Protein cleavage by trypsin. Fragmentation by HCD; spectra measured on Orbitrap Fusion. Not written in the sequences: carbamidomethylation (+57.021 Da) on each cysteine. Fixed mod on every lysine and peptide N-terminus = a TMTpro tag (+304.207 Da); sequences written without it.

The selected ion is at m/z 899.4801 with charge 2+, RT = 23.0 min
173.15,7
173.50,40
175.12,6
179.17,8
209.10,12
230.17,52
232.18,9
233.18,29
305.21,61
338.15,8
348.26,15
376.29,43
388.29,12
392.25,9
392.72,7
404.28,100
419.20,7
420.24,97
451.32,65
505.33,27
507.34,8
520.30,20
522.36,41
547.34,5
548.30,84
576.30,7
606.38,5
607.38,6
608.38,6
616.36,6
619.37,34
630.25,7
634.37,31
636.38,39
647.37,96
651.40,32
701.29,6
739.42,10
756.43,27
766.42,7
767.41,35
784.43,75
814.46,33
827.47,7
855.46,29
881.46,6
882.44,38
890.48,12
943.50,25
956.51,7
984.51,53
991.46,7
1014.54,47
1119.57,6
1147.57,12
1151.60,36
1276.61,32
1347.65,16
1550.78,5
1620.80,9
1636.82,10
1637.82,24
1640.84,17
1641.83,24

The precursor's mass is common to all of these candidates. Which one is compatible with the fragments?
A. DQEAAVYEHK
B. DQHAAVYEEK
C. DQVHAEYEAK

Select C (DQVHAEYEAK).

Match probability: 0.99
Peaks accounted for: y1 = 451.32; y2 = 522.36; y3 = 651.40; y4 = 814.46; y5 = 943.50; y6 = 1014.54; y7 = 1151.60; y7^2+ = 576.30; b1 = 420.24; b2 = 548.30; b3 = 647.37; b4 = 784.43; b5 = 855.46; b6 = 984.51; b7 = 1147.57; b8 = 1276.61; b9 = 1347.65; y2-NH3 = 505.33; y3-NH3 = 634.37; b4-H2O = 766.42; a1 = 392.25; a2 = 520.30; a3 = 619.37; a4 = 756.43; a5 = 827.47; a6 = 956.51; a7 = 1119.57; precursor-H2O^2+ = 890.48; internal HA = 209.10; internal HAE = 338.15; cleaved tag = 305.21